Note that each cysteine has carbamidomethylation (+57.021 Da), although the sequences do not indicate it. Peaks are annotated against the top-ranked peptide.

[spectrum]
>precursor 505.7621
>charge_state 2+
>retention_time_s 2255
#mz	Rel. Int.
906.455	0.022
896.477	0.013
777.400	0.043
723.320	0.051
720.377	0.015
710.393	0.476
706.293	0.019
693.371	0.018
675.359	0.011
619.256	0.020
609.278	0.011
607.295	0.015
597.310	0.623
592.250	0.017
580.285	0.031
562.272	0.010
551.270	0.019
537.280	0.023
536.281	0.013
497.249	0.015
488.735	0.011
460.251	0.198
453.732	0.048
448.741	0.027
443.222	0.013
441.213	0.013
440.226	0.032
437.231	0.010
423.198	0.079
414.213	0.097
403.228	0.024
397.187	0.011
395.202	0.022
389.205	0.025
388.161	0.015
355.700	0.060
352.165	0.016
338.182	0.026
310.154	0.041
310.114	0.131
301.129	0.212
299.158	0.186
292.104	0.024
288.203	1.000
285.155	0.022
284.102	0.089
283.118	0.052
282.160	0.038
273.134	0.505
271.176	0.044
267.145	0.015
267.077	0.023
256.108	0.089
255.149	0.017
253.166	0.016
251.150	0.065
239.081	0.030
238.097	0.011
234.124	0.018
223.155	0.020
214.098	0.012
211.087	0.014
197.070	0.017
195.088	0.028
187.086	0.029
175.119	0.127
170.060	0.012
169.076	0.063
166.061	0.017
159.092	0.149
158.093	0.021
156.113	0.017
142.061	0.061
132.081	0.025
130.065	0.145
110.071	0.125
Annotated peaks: {"175.119": "y1", "288.203": "y2", "403.228": "y3", "460.251": "y4", "597.310": "y5", "299.158": "y5++", "710.393": "y6", "355.700": "y6++", "896.477": "y7", "448.741": "y7++", "301.129": "b2", "414.213": "b3", "551.270": "b4", "723.320": "b6", "158.093": "y1-NH3", "271.176": "y2-NH3", "443.222": "y4-NH3", "580.285": "y5-NH3", "693.371": "y6-NH3", "440.226": "y7-NH3++", "283.118": "b2-H2O", "284.102": "b2-NH3", "397.187": "b3-NH3", "706.293": "b6-NH3", "273.134": "a2", "497.249": "precursor-NH3++", "195.088": "internal HG", "223.155": "internal LH-CO", "251.150": "internal LH", "310.114": "internal HGD", "423.198": "internal LHGD", "437.231": "internal WLH", "110.071": "immonium H", "159.092": "immonium W"}
What it could be:
1. NWLHGDLR - near certain
Molecular formula: C45H67N15O12 | Theoretical neutral mass: 1009.5094 Da | Precursor mass error: +0.3 ppm | Explained intensity: 80% | Cleavages seen: 7 of 7 | Taxon: Homo sapiens | Order taken from the database: none

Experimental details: In terms of species, the sample is from Homo sapiens. The technique used to fragment the peptides was HCD.